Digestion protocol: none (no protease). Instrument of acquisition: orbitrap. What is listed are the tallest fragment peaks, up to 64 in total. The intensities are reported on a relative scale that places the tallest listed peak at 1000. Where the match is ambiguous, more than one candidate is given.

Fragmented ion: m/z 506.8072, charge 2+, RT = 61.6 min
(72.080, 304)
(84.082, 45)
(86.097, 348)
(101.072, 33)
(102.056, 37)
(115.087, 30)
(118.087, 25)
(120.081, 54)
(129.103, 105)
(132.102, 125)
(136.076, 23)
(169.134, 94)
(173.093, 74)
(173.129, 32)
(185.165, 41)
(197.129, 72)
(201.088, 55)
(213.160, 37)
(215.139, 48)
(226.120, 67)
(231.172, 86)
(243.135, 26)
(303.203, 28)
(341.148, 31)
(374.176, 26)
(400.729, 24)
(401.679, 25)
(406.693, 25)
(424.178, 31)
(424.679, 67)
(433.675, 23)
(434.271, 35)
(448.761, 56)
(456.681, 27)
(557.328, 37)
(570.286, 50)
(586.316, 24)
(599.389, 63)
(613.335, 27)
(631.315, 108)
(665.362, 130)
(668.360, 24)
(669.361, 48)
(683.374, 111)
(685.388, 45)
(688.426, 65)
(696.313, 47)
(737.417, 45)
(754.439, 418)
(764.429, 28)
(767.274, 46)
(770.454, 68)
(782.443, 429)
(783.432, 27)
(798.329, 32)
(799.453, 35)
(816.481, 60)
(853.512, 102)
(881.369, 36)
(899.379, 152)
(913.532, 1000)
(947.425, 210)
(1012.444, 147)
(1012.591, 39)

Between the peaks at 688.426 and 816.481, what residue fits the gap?
The two peaks differ by 128.055; this matches glutamine (Q), residue mass 128.059.

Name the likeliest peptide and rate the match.
VPQDTKLVL
Probability correct: 99%
Alternatives: none close

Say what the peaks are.
y8 at 913.53 | b7 at 782.44 | imm. L/I at 86.10 | imm. V at 72.08 | y1 at 132.10 | int(PQDTKL) at 683.37 | a2 at 169.13 | y2 at 231.17 | b2 at 197.13 | int(PQ) at 226.12 | y6 at 688.43 | y7 at 816.48 | y8-17^2 at 448.76 | int(PQDTK) at 570.29 | b6 at 669.36 | imm. K-17 at 84.08 | y2-18 at 213.16 | y7-17 at 799.45 | imm. Q at 101.07 | int(PQD) at 341.15 | b7-18 at 764.43

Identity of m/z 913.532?
m/z 913.532: y8, the last 8 residues (PQDTKLVL), charge 1+.

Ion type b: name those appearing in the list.
b2, b6 and b7.